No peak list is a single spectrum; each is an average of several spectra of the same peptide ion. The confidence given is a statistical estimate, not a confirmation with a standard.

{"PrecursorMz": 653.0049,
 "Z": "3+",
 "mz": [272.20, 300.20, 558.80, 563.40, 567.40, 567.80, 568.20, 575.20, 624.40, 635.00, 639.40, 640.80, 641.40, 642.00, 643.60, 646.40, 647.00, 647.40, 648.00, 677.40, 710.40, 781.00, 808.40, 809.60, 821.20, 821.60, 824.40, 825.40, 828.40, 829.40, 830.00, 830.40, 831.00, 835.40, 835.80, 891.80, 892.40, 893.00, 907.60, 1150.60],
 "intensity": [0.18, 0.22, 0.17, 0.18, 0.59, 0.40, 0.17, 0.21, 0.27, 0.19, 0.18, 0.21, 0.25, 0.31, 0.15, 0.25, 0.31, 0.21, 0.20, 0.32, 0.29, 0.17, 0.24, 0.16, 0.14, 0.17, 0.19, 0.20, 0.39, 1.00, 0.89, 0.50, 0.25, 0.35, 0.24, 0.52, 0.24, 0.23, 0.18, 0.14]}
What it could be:
#1 WLPLEANPEVMNQFLR, 0.99
PTMs: none; Elemental formula: C90H137N23O24S; Stretches of unproven order: W1-L2, L4-E5, P8-E9, Q13-F14
Labelled peaks: y4 563.40; y5 677.40; y6 808.40; y7 907.60; y9++ 567.40; y10++ 624.40; y13++ 781.00; y14++ 829.40; b2 300.20; b5 639.40; b6 710.40; b7 824.40; b10++ 575.20; b11++ 640.80; b14++ 835.40; b15++ 891.80; a2 272.20; prec-H2O+++ 647.00

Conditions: Species of origin: Danio rerio. Note that fragmentation was by CID. Fragment masses are of low resolution, good to about 0.5 m/z.